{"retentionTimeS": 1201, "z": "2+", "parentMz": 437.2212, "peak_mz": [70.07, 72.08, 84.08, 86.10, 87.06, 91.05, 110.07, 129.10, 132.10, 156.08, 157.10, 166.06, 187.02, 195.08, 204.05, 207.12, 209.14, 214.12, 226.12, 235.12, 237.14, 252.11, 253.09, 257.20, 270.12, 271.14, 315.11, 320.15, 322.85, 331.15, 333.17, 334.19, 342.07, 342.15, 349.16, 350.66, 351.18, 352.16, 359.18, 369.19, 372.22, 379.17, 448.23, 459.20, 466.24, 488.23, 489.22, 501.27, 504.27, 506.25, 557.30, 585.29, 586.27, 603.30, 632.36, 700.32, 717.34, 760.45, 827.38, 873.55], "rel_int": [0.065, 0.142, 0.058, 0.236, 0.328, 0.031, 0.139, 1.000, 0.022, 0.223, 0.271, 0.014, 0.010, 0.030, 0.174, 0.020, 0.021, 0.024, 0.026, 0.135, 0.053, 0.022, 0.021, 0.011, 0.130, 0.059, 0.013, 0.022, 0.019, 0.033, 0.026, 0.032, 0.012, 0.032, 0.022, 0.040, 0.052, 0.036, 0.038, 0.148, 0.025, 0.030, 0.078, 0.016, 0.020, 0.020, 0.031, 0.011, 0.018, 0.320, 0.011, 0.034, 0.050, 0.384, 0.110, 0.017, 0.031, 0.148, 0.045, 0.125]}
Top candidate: GVNPHVNH (prob. 99%)
Modified residues: none; Theoretical neutral mass: 872.4253 Da; Precursor mass error: +2.9 ppm; Intensity explained: 74%; Bonds covered: 6 of 7; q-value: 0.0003; Organism: Homo sapiens; Measured neutral mass: 872.428 Da; Order not fixed by the main ion series: G1-V2
Peak identities: 129.10 (a(2)); 603.30 (y(5)); 87.06 (Imm-N); 506.25 (y(4)); 157.10 (b(2)); 156.08 (y(1)); 369.19 (y(3)); 72.08 (Imm-V); 110.07 (Imm-H); 235.12 (PH internal); 270.12 (y(2)); 448.23 (VNPH internal); 70.07 (Imm-P); 271.14 (b(3)); 237.14 (HV internal); 351.18 (y(3)-H2O); 586.27 (y(5)-NH3); 350.66 (y(6)-NH3^2); 359.18 (y(6)^2); 352.16 (y(3)-NH3); 334.19 (PHV internal); 489.22 (y(4)-NH3); 717.34 (y(6)); 214.12 (VN internal); 252.11 (y(2)-H2O); 349.16 (NPH internal); 253.09 (y(2)-NH3); 209.14 (HV-CO internal); 207.12 (PH-CO internal); 700.32 (y(6)-NH3)

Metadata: The sample comes from Homo sapiens. Conditions of this sample: extract: MHC class I immunoprecipitated peptides. These are peptides measured without any protease digest. Measurements were performed with orbitrap as the instrument.